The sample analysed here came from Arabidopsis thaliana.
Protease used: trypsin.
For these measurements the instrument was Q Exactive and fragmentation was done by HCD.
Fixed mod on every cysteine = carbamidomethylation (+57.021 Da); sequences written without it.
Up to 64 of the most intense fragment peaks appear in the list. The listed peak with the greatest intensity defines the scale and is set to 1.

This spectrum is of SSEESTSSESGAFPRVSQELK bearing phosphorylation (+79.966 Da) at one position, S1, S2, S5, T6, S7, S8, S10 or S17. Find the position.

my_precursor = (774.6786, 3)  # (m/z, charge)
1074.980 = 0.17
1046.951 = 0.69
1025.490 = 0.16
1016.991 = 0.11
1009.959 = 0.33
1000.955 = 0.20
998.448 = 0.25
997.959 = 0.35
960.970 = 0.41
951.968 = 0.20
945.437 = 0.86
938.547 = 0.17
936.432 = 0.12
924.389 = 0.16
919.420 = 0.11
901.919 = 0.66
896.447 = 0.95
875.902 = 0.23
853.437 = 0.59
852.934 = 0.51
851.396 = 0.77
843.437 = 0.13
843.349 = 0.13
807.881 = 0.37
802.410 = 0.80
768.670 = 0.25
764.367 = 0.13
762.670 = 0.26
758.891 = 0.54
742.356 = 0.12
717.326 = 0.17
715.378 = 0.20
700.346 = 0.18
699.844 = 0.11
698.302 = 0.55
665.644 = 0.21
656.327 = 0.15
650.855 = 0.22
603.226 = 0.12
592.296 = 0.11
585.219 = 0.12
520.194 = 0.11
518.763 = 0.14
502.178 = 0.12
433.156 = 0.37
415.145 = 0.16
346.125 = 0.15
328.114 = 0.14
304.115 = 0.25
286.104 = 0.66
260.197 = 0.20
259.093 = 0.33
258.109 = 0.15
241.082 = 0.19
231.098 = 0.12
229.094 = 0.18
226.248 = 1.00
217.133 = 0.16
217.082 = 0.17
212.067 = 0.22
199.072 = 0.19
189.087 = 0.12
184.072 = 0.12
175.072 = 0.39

ion(s): y8²⁺ at 518.763, y9²⁺ at 592.296 and y11²⁺ at 656.327 | fits: S17 | does not fit: S10. S17 fits y8²⁺ at 518.763, y11²⁺ at 656.327 and y13²⁺ at 764.367; the alternative, S8, fails to. y8²⁺ at 518.763, y11²⁺ at 656.327 and y14²⁺ at 807.881 can be explained by S17 but not by S7. So it is S17: SSEESTSSESGAFPRVS(+79.97)QELK.

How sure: confident, 99%
Marked peaks: 260.197 = y2, 518.763 = y8²⁺, 592.296 = y9²⁺, 656.327 = y11²⁺, 699.844 = y12²⁺, 764.367 = y13²⁺, 807.881 = y14²⁺, 851.396 = y15²⁺, 901.919 = y16²⁺, 945.437 = y17²⁺, 1009.959 = y18²⁺, 175.072 = b2, 304.115 = b3, 433.156 = b4, 520.194 = b5, 938.547 = y8-H3PO4, 650.855 = y12-H3PO4²⁺, 715.378 = y13-H3PO4²⁺, 758.891 = y14-H3PO4²⁺, 802.410 = y15-H3PO4²⁺, 852.934 = y16-H3PO4²⁺, 896.447 = y17-H3PO4²⁺, 936.432 = y17-H2O²⁺, 960.970 = y18-H3PO4²⁺, 1000.955 = y18-H2O²⁺, 1025.490 = y19-H3PO4²⁺, 286.104 = b3-H2O, 415.145 = b4-H2O, 502.178 = b5-H2O, 603.226 = b6-H2O, 768.670 = precursor-H2O³⁺, 189.087 = int ST, 199.072 = int SE-H2O, 217.082 = int SE, 231.098 = int EE-CO, 241.082 = int EE-H2O, 258.109 = int QE, 259.093 = int EE, 328.114 = int SEE-H2O, 346.125 = int SEE, 700.346 = y12²⁺ 13C, 853.437 = y16-H3PO4²⁺ 13C